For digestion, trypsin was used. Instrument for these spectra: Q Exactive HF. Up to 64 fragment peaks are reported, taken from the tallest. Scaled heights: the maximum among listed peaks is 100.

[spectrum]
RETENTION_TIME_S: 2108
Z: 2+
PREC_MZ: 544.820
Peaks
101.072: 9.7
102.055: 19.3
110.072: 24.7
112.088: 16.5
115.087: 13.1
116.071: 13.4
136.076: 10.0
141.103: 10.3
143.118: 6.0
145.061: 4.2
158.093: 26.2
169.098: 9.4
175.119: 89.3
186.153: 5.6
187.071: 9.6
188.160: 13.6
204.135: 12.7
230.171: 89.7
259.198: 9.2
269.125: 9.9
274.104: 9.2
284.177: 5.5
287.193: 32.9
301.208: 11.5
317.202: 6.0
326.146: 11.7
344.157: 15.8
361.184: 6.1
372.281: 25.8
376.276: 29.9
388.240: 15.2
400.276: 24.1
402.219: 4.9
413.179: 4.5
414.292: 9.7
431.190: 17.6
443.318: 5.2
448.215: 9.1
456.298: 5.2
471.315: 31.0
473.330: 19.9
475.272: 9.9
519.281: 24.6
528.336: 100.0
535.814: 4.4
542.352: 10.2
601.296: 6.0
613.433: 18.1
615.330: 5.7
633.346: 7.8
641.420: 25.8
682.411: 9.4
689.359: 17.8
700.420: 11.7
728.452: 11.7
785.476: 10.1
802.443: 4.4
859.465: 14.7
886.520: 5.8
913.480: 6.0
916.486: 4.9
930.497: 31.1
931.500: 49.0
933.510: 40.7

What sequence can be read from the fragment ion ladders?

Charge 2+ and m/z 544.820 put the neutral mass of the precursor at 1087.625 Da.

Series: y; read from: C-terminus; start: water plus a proton (19.018):
y1 175.119: +156.101 = R
y ion 361.184: +186.065 = a gap consistent with W, or A + D, or E + G
y ion 448.215: +87.031 = S
y ion 689.359: +241.144 = a gap consistent with L/I + Q
y ion 802.443: +113.084 = L/I
From the last y ion to the whole peptide (MH+): 286.19 = G with the terminal +229.16

From the N-terminus, the b series, with one proton (1.007) as its origin:
b1 287.193: +286.186 = G with the terminal +229.16
b2 400.276: +113.083 = L/I
b3 471.315: +71.039 = A
b4 528.336: +57.021 = G
b5 641.420: +113.084 = L/I
b6 728.452: +87.032 = S
b7 785.476: +57.024 = G
From the last b ion to the whole peptide (MH+ - H2O): 285.15 = a gap consistent with E + R, or V + W

Joining the ladders at b 785.476 and y 175.119: 129.05 = E

Calculated mass 1087.619 Da; matched peptide [TMT6plex]-GLAGISGER. Note that the steps do not separate L from I.

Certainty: 99%
Fragment assignments:
102.06 → imm E
112.09 → imm R-NH3
145.06 → int. SG
158.09 → y1-NH3+
175.12 → y1+
187.07 → int. GE
230.17 → cleaved tag
259.20 → a1+
274.10 → int. SGE
287.19 → b1+
344.16 → y3-NH3+
361.18 → y3+
372.28 → a2+
400.28 → b2+
431.19 → y4-NH3+
443.32 → a3+
448.22 → y4+
471.32 → b3+
528.34 → b4+
535.81 → prec-H2O++
601.30 → y6-NH3+
641.42 → b5+
689.36 → y7+
728.45 → b6+
785.48 → b7+
802.44 → y8+